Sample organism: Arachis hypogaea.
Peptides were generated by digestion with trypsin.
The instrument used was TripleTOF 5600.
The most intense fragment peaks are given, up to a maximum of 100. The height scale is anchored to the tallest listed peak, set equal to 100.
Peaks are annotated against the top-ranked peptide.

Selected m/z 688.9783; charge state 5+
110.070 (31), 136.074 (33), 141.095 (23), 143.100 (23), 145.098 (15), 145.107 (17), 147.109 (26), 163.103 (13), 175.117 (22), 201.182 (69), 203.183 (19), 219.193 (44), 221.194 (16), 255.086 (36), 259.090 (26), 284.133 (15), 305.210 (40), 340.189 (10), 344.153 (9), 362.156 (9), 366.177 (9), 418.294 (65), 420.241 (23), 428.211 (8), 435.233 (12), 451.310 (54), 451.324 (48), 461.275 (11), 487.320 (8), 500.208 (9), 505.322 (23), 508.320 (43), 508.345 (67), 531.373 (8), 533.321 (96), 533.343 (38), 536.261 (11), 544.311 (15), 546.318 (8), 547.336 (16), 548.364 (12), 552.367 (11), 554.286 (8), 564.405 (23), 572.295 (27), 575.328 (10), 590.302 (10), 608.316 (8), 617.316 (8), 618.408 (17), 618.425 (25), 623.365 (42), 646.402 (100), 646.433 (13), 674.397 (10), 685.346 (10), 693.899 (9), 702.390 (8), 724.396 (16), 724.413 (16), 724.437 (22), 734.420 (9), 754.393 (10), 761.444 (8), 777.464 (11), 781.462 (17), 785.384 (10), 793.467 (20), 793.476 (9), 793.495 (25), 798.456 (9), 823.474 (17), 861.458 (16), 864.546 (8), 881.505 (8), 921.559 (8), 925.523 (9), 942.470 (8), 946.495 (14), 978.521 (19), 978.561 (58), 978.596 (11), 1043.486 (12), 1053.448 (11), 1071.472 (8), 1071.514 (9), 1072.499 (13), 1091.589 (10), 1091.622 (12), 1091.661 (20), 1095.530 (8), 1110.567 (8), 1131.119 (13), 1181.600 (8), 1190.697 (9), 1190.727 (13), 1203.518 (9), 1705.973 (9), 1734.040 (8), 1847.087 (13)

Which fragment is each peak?
| m/z | ion |
|---|---|
| 451.324 | y1 |
| 508.345 | y2 |
| 623.365 | y3 |
| 724.413 | y4 |
| 823.474 | y5 |
| 734.420 | y11(2+) |
| 418.294 | b1 |
| 533.321 | b2 |
| 646.402 | b3 |
| 793.476 | b4 |
| 978.561 | b7 |
| 1091.622 | b8 |
| 1190.697 | b9 |
| 881.505 | b14(2+) |
| 1131.119 | b19(2+) |
| 754.393 | b19(3+) |
| 978.521 | b25(3+) |
| 505.322 | a2 |
| 618.408 | a3 |
| 362.156 | internal HSH |
| 435.233 | internal PLHS |
| 572.295 | internal PLHSH |
| 110.070 | immonium H |
| 305.210 | intact tag |

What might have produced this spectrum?
(itraq8)-LDLFAGGIVPLHSHPDASEMLLVTDGK(itraq8)
Confidence: 0.99

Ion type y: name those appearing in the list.
y1, y2, y3, y4, y5 and y11.

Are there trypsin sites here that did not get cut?
None present.